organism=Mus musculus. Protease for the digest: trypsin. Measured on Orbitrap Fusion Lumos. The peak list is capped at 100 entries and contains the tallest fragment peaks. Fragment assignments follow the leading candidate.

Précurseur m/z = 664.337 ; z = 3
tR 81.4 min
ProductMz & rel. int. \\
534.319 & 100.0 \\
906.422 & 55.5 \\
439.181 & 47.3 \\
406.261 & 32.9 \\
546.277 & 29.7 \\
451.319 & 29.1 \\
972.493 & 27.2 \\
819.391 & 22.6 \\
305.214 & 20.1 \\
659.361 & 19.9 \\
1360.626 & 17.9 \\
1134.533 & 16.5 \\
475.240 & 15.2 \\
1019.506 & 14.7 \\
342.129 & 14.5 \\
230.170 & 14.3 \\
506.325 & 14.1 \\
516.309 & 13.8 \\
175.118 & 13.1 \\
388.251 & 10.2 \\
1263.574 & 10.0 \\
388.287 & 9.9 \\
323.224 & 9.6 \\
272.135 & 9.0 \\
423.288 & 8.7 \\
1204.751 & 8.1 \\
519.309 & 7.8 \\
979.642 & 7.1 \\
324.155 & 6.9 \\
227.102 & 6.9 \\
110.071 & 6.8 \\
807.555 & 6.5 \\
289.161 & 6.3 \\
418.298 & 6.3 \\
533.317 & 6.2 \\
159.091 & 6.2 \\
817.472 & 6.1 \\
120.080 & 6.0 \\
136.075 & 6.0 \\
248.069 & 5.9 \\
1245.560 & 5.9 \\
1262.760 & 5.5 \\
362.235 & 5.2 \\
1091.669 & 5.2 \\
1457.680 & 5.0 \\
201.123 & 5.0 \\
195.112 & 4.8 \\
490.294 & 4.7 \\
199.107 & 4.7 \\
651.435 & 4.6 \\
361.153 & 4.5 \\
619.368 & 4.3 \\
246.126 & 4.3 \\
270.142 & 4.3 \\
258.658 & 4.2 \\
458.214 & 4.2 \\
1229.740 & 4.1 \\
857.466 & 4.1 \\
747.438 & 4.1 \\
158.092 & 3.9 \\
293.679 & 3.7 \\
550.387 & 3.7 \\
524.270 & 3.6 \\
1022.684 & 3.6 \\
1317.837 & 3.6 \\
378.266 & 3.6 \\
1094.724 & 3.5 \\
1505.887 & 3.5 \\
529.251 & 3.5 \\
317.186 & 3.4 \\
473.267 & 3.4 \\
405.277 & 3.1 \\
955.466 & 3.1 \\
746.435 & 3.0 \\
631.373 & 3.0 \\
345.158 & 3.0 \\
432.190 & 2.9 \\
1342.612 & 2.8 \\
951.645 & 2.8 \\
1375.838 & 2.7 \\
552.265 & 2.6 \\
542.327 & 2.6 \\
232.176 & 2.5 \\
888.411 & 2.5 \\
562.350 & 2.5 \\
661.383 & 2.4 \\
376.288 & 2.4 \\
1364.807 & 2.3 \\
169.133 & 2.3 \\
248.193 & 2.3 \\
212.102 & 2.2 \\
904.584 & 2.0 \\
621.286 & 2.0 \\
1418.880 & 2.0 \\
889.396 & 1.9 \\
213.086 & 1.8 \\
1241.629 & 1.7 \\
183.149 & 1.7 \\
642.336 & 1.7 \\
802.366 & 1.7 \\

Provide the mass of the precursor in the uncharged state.
Multiplying (m/z − 1.00728) by 3 gives a neutral mass of 1989.989 Da.

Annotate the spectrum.
175.12 (y1 +R), 289.16 (y2 +N), 475.24 (y3 +W), 546.28 (y4 +A), 659.36 (y5 +I), 819.39 (y6 +C(+57.02)), 906.42 (y7 +S), 1019.51 (y8 +I), 1134.53 (y9 +D), 1263.57 (y10 +E), 1360.63 (y11 +P), 1457.68 (y12 +P), 406.26 (b1 +(+304.21)-T), 534.32 (b2 +Q), 631.37 (b3 +P), 857.47 (b5 +PE), 972.49 (b6 +D), 158.09 (y1-NH3), 272.14 (y2-NH3), 458.21 (y3-NH3), 529.25 (y4-NH3), 642.34 (y5-NH3), 802.37 (y6-NH3), 888.41 (y7-H2O), 889.40 (y7-NH3), 1245.56 (y10-H2O), 1342.61 (y11-H2O), 516.31 (b2-H2O), 955.47 (b6-NH3), 378.27 (a1), 506.33 (a2), 195.11 (internal PP), 199.11 (internal PE-CO), 201.12 (internal IS), 227.10 (internal PE), 248.07 (internal SC(+57.02)), 324.16 (internal PPE), 342.13 (internal PED), 345.16 (internal C(+57.02)IA), 361.15 (internal ISC(+57.02)), 432.19 (internal SC(+57.02)IA), 439.18 (internal PPED), 552.27 (internal PPEDI), 159.09 (W immonium), 305.21 (tag ion)

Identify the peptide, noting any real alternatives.
(+304.21)-TQPPEDISC(+57.02)IAWNR
Match confidence: 0.99
Next best: -

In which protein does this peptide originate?
Protein transport protein Sec31A (Sec31a, Q3UPL0), residues 165 to 178.